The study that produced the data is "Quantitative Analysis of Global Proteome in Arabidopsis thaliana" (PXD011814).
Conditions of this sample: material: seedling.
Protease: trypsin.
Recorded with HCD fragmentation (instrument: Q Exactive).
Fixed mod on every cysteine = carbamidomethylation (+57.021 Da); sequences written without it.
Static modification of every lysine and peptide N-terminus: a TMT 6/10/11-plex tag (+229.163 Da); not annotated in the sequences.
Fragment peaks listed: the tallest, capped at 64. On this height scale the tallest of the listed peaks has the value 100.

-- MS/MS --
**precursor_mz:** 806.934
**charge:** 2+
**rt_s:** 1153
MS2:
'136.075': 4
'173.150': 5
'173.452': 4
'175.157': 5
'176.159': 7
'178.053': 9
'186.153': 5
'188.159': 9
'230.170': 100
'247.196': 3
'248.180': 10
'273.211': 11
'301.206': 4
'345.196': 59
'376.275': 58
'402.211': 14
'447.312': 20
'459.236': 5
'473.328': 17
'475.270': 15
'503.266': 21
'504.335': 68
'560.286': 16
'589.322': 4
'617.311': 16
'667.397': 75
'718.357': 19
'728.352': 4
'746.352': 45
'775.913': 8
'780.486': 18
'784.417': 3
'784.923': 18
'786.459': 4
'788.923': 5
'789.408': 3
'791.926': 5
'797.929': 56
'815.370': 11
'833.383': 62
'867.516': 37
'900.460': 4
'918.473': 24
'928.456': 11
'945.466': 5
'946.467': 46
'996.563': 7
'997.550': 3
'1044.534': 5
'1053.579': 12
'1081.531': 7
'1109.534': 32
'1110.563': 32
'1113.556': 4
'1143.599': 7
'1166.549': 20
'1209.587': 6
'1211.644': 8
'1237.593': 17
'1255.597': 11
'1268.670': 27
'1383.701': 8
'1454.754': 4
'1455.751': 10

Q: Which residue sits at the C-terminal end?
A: The residue is lysine (K).

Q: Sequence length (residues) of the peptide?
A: Peptide length = 12 residues.

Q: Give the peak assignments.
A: immonium Y (136.075), whole tag (230.170), b1 (345.196), y1 (376.275), y2 (447.312), a3 (475.270), b3 (503.266), y3 (504.335), b4 (560.286), b5 (617.311), y4 (667.397), a6 (718.357), b6 (746.352), y5 (780.486), precursor-H2O 2+ (797.929), b7-H2O (815.370), b7 (833.383), y6 (867.516), a8 (918.473), b8-H2O (928.456), b8 (946.467), y7 (996.563), y8 (1053.579), a9 (1081.531), b9 (1109.534), b10 (1166.549), a11 (1209.587), y10 (1211.644), b11 (1237.593), y11 (1268.670)

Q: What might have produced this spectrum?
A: {"N[Deamidated]GTGGESIYGAK": 0.99}

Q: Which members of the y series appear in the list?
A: y1, y2, y3, y4, y5, y6, y7, y8, y10 and y11.